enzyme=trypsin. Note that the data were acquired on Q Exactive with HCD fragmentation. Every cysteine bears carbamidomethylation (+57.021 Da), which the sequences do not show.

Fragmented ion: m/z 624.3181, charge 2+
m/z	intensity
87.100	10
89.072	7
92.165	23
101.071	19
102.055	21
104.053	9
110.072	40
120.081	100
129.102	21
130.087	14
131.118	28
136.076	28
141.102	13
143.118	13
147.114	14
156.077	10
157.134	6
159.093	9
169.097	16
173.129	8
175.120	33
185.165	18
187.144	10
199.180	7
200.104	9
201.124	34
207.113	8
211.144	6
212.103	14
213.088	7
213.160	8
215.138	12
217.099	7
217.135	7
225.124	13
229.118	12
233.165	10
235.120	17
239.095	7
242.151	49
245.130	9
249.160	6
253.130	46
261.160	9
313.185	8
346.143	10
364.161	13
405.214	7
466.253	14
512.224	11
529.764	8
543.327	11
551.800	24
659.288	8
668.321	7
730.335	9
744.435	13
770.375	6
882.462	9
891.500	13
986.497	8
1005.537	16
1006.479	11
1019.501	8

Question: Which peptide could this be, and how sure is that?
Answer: LQYLAFMQPH
Assignment confidence: secure, 99%
Also possible: -

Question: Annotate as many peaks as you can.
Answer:
ion	m/z
imm F	120.08
b(2)	242.15
y(2)	253.13
imm H	110.07
imm Y	136.08
imm Q	101.07
y(2)-H2O	235.12
b(2)-NH3	225.12
y(3)-NH3	364.16
y(8)	1006.48
y(4)	512.22
y(1)	156.08
y(6)	730.34
imm M	104.05
y(5)	659.29
b(3)	405.21

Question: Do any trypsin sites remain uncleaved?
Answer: No missed sites.

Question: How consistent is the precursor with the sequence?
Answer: Error in ppm: +3.8 (calculated m/z 624.3157).

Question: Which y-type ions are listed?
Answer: y1, y2, y4, y5, y6 and y8.

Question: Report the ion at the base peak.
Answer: The m/z 120.081 peak is imm F, meaning the immonium ion of phenylalanine.